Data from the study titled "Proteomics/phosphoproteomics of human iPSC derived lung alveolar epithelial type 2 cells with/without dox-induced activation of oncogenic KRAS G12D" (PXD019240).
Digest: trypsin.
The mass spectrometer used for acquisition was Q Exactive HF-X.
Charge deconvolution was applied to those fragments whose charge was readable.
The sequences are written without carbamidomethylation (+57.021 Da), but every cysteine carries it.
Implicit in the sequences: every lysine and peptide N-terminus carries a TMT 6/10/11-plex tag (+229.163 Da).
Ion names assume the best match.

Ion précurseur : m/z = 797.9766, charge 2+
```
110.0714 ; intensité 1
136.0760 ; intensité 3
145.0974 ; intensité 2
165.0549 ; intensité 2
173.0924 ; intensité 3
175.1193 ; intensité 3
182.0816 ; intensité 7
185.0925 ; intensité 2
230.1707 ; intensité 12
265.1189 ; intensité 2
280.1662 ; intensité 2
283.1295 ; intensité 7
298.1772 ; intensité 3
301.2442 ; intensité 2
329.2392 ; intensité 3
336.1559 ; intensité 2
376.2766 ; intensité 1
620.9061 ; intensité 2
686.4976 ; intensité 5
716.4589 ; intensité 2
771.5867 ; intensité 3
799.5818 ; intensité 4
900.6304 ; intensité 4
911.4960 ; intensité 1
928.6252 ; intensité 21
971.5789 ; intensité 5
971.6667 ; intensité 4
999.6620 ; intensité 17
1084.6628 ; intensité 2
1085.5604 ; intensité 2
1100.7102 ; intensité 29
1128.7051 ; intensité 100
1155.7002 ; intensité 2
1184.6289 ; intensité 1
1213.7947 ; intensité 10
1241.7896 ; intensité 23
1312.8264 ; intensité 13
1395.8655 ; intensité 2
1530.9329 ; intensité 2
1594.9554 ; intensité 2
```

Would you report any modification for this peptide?
No.

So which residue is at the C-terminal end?
Y = tyrosine.

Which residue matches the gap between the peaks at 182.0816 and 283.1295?
With a residue mass of 101.0477, threonine (T) matches the gap of 101.0479.

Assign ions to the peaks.
m/z 182.0816: y1
m/z 283.1295: y2
m/z 329.2392: b1
m/z 686.4976: b2
m/z 799.5818: b3
m/z 928.6252: b4
m/z 999.6620: b5
m/z 1128.7051: b6
m/z 1241.7896: b7
m/z 1312.8264: b8
m/z 265.1189: y2-H2O
m/z 336.1559: y3-H2O
m/z 1395.8655: b9-H2O
m/z 301.2442: a1
m/z 771.5867: a3
m/z 900.6304: a4
m/z 971.6667: a5
m/z 1100.7102: a6
m/z 1213.7947: a7
m/z 1594.9554: prec
m/z 145.0974: internal AT-CO
m/z 173.0924: internal AT
m/z 136.0760: immonium Y
m/z 230.1707: tag ion

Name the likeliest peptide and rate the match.
VKLEAEIATY
Confidence in the match: confident